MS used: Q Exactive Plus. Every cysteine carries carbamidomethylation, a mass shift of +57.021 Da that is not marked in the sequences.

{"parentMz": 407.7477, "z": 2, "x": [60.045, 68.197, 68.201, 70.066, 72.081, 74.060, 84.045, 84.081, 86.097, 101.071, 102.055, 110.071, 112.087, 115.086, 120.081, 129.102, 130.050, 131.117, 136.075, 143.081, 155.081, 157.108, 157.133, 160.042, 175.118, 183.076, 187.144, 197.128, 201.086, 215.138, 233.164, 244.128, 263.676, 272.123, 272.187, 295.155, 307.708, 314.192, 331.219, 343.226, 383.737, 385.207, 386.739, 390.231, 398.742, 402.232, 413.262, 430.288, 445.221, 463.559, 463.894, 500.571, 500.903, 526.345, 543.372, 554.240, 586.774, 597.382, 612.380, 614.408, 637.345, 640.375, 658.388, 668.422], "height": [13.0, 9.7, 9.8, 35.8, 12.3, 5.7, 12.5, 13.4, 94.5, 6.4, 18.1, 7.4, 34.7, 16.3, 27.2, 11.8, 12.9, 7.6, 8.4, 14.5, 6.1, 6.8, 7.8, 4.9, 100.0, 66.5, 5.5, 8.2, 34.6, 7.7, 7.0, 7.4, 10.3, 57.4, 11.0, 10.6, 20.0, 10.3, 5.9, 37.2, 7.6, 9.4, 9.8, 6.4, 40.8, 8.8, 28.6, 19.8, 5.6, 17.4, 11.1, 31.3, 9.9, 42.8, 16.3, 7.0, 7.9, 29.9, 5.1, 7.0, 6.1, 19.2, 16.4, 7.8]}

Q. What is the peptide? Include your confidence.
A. (+42.01)-SAALVRR, probability 0.99

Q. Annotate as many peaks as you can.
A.
60.045 imm S
72.081 imm V
86.097 imm L/I
102.055 a(1)
112.087 imm R-17
115.086 int AA-28
130.050 b(1)
143.081 int AA
157.108 y(1)-18
175.118 y(1)
183.076 b(2)-18
201.086 b(2)
244.128 a(3)
263.676 y(4)-17^2
272.123 b(3)
272.187 y(4)^2
307.708 y(5)^2
314.192 y(2)-17
331.219 y(2)
343.226 y(6)^2
385.207 b(4)
398.742 p-18^2
413.262 y(3)-17
430.288 y(3)
526.345 y(4)-17
543.372 y(4)
597.382 y(5)-17
612.380 a(6)
614.408 y(5)
640.375 b(6)
668.422 y(6)-17

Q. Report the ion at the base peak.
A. At m/z 175.118 the ion is y(1), which denotes the last residue (R), charge 1+.

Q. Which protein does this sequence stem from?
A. Active regulator of SIRT1 (Rps19bp1, Q8C6B9), residues 2 to 8.